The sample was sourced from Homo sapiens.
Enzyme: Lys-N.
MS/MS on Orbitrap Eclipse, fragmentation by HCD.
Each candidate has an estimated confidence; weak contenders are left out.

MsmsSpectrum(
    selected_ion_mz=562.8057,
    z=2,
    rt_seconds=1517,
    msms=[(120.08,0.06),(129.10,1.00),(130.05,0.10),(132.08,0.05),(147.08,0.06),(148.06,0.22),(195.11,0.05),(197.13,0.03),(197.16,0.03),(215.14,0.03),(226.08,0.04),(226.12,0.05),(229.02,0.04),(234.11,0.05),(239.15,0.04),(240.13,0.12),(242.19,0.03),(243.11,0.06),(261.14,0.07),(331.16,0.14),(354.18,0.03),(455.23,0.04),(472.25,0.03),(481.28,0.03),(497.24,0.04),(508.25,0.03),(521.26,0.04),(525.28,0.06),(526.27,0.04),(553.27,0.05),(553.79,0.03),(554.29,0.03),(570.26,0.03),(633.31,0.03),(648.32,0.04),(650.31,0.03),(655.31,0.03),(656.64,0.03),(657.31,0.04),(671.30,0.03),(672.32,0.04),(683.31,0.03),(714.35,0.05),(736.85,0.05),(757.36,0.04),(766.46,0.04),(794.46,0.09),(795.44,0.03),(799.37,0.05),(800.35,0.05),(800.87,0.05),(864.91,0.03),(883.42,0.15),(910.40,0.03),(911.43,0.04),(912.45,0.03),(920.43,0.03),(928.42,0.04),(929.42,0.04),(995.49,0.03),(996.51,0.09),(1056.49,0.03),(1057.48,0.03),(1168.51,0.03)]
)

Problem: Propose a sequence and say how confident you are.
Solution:
* KLSINTHPSQ: 99%

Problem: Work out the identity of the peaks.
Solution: 147.08 [y1]; 234.11 [y2]; 331.16 [y3]; 683.31 [y6]; 883.42 [y8]; 996.51 [y9]; 242.19 [b2]; 794.46 [b7]; 130.05 [y1-17]; 766.46 [a7]; 553.79 [precursor-18^2]; 554.29 [precursor-17^2]

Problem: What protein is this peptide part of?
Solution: Complement C3 (C3, P01024), residues 408 to 417.

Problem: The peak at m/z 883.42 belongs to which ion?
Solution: The ion observed at m/z 883.42 is y8. It represents the last 8 residues (SINTHPSQ), charge 1+.

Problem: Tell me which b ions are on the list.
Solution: b2 and b7.

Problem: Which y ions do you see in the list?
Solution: y1, y2, y3, y6, y8 and y9.